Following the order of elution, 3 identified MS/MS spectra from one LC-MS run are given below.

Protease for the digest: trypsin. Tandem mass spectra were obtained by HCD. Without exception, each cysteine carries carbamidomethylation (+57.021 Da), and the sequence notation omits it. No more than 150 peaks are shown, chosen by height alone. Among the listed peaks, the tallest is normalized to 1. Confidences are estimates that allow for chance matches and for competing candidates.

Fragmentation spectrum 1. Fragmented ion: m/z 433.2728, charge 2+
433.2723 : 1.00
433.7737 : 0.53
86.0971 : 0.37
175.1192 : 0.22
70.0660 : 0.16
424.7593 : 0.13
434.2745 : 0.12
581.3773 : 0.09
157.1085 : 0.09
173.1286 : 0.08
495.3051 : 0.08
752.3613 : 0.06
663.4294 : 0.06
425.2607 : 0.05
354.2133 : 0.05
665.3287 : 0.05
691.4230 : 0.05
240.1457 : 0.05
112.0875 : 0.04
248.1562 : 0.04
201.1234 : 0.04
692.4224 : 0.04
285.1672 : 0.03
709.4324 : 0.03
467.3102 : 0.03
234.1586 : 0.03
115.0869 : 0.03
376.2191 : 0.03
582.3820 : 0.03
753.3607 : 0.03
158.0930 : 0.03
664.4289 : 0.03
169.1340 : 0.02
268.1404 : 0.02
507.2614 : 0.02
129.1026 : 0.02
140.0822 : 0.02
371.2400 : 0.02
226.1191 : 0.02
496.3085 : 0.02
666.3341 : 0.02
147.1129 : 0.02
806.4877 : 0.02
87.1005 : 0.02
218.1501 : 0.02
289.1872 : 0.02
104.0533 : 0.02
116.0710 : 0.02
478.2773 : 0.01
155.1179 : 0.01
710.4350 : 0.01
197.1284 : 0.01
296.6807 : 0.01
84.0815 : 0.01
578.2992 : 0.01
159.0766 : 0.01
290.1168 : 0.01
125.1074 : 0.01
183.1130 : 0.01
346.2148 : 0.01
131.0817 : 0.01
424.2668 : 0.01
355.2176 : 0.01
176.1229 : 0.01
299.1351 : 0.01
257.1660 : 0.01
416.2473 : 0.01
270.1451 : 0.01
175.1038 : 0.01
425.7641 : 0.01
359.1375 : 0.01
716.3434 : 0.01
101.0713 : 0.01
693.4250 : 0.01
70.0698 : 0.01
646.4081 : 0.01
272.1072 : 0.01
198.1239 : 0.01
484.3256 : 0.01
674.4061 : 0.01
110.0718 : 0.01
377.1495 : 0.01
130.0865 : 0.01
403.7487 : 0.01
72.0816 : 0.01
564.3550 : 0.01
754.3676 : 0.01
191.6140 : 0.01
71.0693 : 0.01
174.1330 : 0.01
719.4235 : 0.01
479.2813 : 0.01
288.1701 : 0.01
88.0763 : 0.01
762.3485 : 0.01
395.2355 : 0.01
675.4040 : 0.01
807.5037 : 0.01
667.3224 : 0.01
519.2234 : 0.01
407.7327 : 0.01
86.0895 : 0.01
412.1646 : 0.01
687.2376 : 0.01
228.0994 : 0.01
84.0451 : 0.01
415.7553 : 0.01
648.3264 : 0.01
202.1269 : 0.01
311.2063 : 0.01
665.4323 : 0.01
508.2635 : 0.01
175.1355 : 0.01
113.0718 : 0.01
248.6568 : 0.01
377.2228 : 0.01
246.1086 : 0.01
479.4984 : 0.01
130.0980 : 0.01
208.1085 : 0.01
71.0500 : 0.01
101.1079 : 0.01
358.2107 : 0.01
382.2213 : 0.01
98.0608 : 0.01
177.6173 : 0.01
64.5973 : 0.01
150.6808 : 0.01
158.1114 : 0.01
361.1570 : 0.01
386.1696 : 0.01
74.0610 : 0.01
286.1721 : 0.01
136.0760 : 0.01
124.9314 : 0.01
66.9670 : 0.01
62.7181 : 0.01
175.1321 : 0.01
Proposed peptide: RQPLPVR
Conf.: secure
Modifications: none
Elemental formula: C38H68N14O9
Mass error: +1.9 ppm
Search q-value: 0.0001
Measured neutral mass: 864.531 Da
Interpreted peaks:
  70.0660 Imm-P
  71.0693 Imm-P 13C
  72.0816 Imm-V
  84.0451 Imm-Q-NH3
  86.0971 Imm-L/I
  87.1005 Imm-L/I 13C
  101.0713 Imm-Q
  112.0875 Imm-R-NH3
  157.1085 y1-H2O
  158.0930 y1-NH3
  158.1114 y1-H2O 13C
  169.1340 PV-CO internal
  175.1192 y1
  176.1229 y1 13C
  197.1284 PV internal
  198.1239 QP-CO internal
  226.1191 QP internal
  248.1562 b4²⁺
  248.6568 b4²⁺ 13C
  268.1404 b2-NH3
  285.1672 b2
  286.1721 b2 13C
  288.1701 b5-NH3²⁺
  296.6807 b5²⁺
  346.2148 b6²⁺
  354.2133 y3-NH3
  355.2176 y3-NH3 13C
  371.2400 y3
  382.2213 b3
  424.2668 prec-H2O²⁺
  424.7593 prec-NH3²⁺
  425.2607 prec-NH3²⁺ 13C
  425.7641 prec-NH3²⁺ 13C2
  433.2723 prec²⁺
  433.7737 prec²⁺ 13C
  434.2745 prec²⁺ 13C2
  467.3102 a4
  478.2773 b4-NH3
  479.2813 b4-NH3 13C
  484.3256 y4
  495.3051 b4
  496.3085 b4 13C
  564.3550 y5-NH3
  581.3773 y5
  582.3820 y5 13C
  663.4294 a6
  664.4289 a6 13C
  665.4323 a6 13C2
  674.4061 b6-NH3
  675.4040 b6-NH3 13C
  691.4230 b6
  692.4224 b6 13C
  693.4250 b6 13C2
  709.4324 y6
  710.4350 y6 13C

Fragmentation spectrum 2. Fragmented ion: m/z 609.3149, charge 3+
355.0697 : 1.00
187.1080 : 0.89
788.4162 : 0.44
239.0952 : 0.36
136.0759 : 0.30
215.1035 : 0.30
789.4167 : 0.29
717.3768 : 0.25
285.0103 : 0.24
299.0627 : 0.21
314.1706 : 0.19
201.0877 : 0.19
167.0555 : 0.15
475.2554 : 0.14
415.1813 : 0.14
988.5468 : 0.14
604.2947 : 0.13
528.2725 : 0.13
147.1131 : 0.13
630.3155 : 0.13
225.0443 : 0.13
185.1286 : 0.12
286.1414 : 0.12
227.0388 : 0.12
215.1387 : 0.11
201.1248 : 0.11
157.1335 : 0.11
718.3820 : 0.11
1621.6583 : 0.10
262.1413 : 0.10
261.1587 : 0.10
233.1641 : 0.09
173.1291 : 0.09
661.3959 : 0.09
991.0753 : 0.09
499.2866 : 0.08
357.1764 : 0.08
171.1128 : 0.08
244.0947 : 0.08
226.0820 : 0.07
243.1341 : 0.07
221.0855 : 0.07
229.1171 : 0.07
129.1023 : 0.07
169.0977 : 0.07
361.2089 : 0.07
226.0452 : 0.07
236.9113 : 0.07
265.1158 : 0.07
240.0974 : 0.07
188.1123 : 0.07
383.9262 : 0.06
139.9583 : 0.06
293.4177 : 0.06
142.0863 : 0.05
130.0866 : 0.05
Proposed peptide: DVAELFYTVALENVDK
Conf.: secure
Modifications: none
Elemental formula: C83H128N18O28
Mass error: +4.6 ppm
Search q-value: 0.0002
Measured neutral mass: 1824.923 Da
Interpreted peaks:
  129.1023 y1-H2O
  130.0866 y1-NH3
  136.0759 Imm-Y
  147.1131 y1
  157.1335 AL-CO internal
  171.1128 VA internal
  173.1291 TV-CO internal
  185.1286 AL internal
  187.1080 a2
  188.1123 a2 13C
  201.0877 AE internal
  201.1248 TV internal
  215.1035 b2
  215.1387 EL-CO internal
  226.0820 EN-H2O internal
  233.1641 LF-CO internal
  243.1341 EL internal
  244.0947 EN internal
  261.1587 LF internal
  262.1413 y2
  286.1414 b3
  314.1706 AEL internal
  357.1764 LEN internal
  361.2089 y3
  415.1813 b4
  475.2554 y4
  528.2725 b5
  604.2947 y5
  717.3768 y6
  718.3820 y6 13C
  788.4162 y7
  789.4167 y7 13C
  988.5468 y9

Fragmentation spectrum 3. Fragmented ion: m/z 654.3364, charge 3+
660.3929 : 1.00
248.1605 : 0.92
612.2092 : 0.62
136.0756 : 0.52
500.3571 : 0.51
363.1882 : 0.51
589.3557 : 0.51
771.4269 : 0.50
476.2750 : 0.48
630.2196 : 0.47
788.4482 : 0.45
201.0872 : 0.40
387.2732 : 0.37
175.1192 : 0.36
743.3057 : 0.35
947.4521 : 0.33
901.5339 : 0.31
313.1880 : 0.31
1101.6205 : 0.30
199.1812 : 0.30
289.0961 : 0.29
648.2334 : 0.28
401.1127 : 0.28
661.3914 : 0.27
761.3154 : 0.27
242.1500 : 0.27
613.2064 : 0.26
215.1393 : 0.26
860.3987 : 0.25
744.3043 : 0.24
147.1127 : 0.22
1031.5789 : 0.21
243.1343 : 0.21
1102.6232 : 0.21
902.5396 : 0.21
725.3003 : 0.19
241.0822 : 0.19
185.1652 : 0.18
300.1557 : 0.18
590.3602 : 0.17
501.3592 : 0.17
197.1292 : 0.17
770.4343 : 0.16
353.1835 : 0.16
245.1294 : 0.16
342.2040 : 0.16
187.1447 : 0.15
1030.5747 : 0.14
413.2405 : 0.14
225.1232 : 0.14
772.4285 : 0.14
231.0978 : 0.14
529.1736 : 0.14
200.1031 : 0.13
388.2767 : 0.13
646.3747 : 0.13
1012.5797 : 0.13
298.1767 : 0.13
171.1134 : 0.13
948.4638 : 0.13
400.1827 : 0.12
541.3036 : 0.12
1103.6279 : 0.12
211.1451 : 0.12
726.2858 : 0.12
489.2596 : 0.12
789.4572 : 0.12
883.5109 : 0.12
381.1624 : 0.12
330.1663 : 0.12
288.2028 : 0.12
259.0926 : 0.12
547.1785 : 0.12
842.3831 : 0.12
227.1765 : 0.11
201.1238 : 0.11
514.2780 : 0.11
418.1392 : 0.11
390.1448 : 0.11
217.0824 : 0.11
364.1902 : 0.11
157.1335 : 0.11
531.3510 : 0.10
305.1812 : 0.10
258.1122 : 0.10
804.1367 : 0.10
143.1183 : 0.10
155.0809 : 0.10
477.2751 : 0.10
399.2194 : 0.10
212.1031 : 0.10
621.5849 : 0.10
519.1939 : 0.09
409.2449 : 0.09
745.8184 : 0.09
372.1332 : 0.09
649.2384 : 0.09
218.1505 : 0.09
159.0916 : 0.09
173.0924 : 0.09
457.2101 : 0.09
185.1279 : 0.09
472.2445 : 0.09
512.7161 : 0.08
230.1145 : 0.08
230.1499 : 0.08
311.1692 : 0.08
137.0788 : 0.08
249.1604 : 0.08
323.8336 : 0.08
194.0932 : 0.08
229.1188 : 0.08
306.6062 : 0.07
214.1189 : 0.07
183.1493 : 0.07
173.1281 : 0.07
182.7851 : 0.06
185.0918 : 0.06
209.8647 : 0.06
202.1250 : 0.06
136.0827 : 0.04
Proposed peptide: EECQTLVAELQALLDTK
Conf.: secure
Modifications: only the fixed ones
Elemental formula: C83H141N21O31S
Mass error: +2.6 ppm
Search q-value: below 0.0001
Measured neutral mass: 1959.987 Da
Interpreted peaks:
  143.1183 VA-CO internal
  147.1127 y1
  157.1335 AL-CO internal
  171.1134 VA internal
  173.0924 y3-H2O²⁺
  185.1279 AL internal
  187.1447 TL-CO internal
  197.1292 TL-H2O internal
  199.1812 LL-CO internal
  200.1031 QA internal
  201.0872 AE internal
  201.1238 LD-CO internal
  212.1031 QT-H2O internal
  215.1393 TL internal
  217.0824 DT internal
  225.1232 EL-H2O internal
  227.1765 LL internal
  229.1188 LD internal
  230.1145 QT internal
  230.1499 y2-H2O
  231.0978 a2
  241.0822 b2-H2O
  242.1500 LQ internal
  243.1343 EL internal
  248.1605 y2
  259.0926 b2
  289.0961 CQ internal
  300.1557 VAE internal
  313.1880 LQA internal
  330.1663 LDT internal
  342.2040 LLD internal
  363.1882 y3
  364.1902 y3 13C
  372.1332 CQT-H2O internal
  390.1448 CQT internal
  401.1127 b3-H2O
  413.2405 LVAE internal
  418.1392 ECQ internal
  476.2750 y4
  477.2751 y4 13C
  529.1736 b4-H2O
  547.1785 b4
  589.3557 y5
  590.3602 y5 13C
  630.2196 b5-H2O
  648.2334 b5
  649.2384 b5 13C
  660.3929 y6
  661.3914 y6 13C
  743.3057 b6-H2O
  744.3043 b6-H2O 13C
  761.3154 b6
  770.4343 y7-H2O
  771.4269 y7-NH3
  772.4285 y7-NH3 13C
  788.4482 y7
  789.4572 y7 13C
  842.3831 b7-H2O
  901.5339 y8
  902.5396 y8 13C
  1012.5797 y9-H2O
  1030.5747 y9
  1101.6205 y10
  1102.6232 y10 13C
  1103.6279 y10 13C2